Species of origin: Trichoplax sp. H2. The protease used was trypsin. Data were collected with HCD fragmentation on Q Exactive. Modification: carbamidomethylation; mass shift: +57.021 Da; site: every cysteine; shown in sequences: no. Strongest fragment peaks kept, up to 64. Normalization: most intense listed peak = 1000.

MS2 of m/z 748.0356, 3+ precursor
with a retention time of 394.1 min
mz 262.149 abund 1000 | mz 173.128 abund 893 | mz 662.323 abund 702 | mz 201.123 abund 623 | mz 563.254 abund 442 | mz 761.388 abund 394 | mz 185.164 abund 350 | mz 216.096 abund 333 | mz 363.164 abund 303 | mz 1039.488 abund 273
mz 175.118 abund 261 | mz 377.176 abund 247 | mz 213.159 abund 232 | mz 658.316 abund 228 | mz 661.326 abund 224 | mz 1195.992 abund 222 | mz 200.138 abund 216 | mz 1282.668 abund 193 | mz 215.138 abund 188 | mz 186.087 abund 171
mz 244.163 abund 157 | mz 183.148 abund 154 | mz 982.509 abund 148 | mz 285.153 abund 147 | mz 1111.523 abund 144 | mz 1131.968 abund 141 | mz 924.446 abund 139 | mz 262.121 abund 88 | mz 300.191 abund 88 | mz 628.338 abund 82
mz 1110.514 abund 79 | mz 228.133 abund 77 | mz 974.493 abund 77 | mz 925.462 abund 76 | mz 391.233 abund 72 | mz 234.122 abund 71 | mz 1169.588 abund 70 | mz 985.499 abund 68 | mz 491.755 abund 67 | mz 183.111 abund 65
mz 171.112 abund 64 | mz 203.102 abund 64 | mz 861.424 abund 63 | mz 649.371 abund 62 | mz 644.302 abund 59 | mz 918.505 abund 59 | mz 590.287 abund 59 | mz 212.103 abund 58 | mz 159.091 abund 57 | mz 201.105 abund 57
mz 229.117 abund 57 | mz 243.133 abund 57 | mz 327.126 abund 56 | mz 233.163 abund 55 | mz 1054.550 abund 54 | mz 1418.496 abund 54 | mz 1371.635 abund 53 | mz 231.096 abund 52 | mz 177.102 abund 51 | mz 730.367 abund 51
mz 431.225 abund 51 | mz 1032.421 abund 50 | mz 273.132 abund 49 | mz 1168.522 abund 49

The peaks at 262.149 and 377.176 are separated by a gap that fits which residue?
A residue mass of 115.027, that of aspartate (D), matches the observed gap of 115.027.

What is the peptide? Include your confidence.
TNFINAPIGGFADYVVWDSR [0.99]

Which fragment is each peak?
[(262.149, "y2"), (662.323, "y5"), (563.254, "y4"), (761.388, "y6"), (216.096, "b2"), (363.164, "b3"), (1039.488, "y8"), (175.118, "y1"), (377.176, "y3"), (661.326, "b6"), (200.138, "int. IN-CO"), (186.087, "int. NA"), (924.446, "y7"), (1110.514, "y9"), (228.133, "int. IN"), (985.499, "b10"), (171.112, "int. IG"), (644.302, "b6-NH3"), (590.287, "b5"), (159.091, "W immonium"), (1371.635, "y12")]